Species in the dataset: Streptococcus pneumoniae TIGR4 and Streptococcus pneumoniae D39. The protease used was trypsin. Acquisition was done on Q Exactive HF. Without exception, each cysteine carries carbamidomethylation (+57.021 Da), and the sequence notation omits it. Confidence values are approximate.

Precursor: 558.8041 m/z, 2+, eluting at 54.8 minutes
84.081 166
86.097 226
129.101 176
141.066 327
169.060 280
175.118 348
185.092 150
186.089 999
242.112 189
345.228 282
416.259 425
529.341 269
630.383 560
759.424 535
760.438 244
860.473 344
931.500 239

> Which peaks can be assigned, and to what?
y1 +R (175.118); y3 +GL (345.228); y4 +A (416.259); y5 +L (529.341); y6 +T (630.383); y7 +E (759.424); y8 +T (860.473); y9 +A (931.500); b2 +AN (186.089); b2-NH3 (169.060); immonium L/I (86.097)

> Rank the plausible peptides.
ANATETLAGLR (0.99)

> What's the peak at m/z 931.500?
m/z 931.500 is y9: the last 9 residues (ATETLAGLR), charge 1+.

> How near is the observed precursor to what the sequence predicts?
Taking 558.8040 as the calculated m/z, the error equals +0.1 ppm.

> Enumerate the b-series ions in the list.
b2.